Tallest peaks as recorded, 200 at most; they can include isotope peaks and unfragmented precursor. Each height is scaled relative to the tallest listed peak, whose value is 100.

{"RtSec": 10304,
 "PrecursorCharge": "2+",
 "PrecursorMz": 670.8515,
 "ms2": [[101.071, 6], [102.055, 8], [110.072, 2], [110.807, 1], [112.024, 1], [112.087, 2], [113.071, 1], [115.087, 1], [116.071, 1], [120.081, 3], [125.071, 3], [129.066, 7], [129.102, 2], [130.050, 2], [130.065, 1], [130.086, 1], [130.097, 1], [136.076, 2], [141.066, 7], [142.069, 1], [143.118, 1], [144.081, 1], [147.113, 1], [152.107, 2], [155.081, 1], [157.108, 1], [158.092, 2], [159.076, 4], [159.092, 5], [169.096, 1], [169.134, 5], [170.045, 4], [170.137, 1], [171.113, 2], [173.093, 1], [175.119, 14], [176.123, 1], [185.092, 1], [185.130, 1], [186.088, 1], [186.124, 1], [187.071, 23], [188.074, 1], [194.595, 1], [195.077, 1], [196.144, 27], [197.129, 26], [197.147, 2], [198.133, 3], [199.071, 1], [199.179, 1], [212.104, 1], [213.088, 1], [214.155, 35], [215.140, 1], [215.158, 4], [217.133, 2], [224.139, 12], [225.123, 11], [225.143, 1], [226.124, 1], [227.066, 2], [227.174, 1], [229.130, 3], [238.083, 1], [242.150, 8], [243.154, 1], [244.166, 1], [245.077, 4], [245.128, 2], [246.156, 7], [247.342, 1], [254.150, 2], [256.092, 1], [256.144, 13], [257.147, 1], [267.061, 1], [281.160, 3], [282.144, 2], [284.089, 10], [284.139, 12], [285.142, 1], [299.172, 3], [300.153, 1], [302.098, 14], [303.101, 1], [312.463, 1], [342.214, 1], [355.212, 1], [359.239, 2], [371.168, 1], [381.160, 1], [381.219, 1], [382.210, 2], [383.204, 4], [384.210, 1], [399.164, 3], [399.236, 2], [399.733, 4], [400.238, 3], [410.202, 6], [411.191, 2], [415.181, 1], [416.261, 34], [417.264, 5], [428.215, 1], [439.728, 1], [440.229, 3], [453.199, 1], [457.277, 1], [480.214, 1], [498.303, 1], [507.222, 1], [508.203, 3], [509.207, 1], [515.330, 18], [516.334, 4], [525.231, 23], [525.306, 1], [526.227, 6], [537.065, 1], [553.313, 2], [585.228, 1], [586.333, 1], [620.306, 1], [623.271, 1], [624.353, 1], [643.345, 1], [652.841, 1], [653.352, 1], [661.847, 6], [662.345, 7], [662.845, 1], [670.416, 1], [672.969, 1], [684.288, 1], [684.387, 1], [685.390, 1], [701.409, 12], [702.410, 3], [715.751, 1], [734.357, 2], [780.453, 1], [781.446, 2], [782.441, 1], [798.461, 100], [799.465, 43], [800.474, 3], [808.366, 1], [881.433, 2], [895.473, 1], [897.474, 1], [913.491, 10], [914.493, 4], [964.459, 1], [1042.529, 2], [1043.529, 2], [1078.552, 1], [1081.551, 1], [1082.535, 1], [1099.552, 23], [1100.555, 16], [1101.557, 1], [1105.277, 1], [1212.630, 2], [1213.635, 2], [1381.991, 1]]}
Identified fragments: {"175.119": "y1 +R", "246.156": "y2 +A", "359.239": "y3 +L", "416.261": "y4 +G", "515.330": "y5 +V", "701.409": "y6 +W", "798.461": "y7 +P", "399.733": "y7^2", "913.491": "y8 +D", "1042.529": "y9 +E", "1099.552": "y10 +G", "1212.630": "y11 +L", "242.150": "b2 +QL", "299.172": "b3 +G", "428.215": "b4 +E", "157.108": "y1-H2O", "158.092": "y1-NH3", "229.130": "y2-NH3", "342.214": "y3-NH3", "399.236": "y4-NH3", "498.303": "y5-NH3", "684.387": "y6-NH3", "895.473": "y8-H2O", "1081.551": "y10-H2O", "1082.535": "y10-NH3", "224.139": "b2-H2O", "225.123": "b2-NH3", "281.160": "b3-H2O", "282.144": "b3-NH3", "410.202": "b4-H2O", "411.191": "b4-NH3", "525.231": "b5-H2O", "623.271": "b6-NH3", "808.366": "b7-H2O", "964.459": "b9-H2O", "101.071": "a1", "214.155": "a2", "661.847": "precursor-H2O^2", "143.118": "int. LG-CO", "159.076": "int. GE-CO", "171.113": "int. LG", "185.092": "int. DP-CO", "185.130": "int. LA", "187.071": "int. GE", "213.088": "int. DP", "227.066": "int. ED-H2O", "245.077": "int. ED", "256.144": "int. PW-CO", "284.089": "int. GED-H2O", "284.139": "int. PW", "300.153": "int. LGE", "302.098": "int. GED", "399.164": "int. DPW", "415.181": "int. LGED", "440.229": "int. PWVG", "553.313": "int. PWVGL", "624.353": "int. PWVGLA", "102.055": "imm E", "112.087": "imm R-NH3", "159.092": "imm W", "176.123": "y1 13C", "188.074": "int. GE 13C", "215.158": "a2 13C", "225.143": "b2-H2O 13C", "226.124": "b2-NH3 13C", "243.154": "b2 13C", "257.147": "int. PW-CO 13C", "285.142": "int. PW 13C", "303.101": "int. GED 13C", "400.238": "y7^2 13C", "417.264": "y4 13C", "516.334": "y5 13C", "662.345": "precursor-H2O^2 13C", "662.845": "precursor-H2O^2 13C2", "685.390": "y6-NH3 13C", "702.410": "y6 13C", "799.465": "y7 13C", "800.474": "y7 13C2", "914.493": "y8 13C", "1043.529": "y9 13C", "1100.555": "y10 13C", "1101.557": "y10 13C2", "1213.635": "y11 13C"}
Ranking:
  QLGEDPWVGLAR (prob. 99%)
Mods: none
Formula: C60H93N17O18
Calculated monoisotopic mass: 1339.6884 Da
Error: -0.0 ppm
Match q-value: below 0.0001
Observed mass: 1339.688 Da
Order taken from the database: none

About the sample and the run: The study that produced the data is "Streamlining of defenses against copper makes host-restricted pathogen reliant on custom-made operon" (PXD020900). Taxonomy: Bordetella bronchiseptica. Protein cleavage by trypsin. Source instrument: Q Exactive.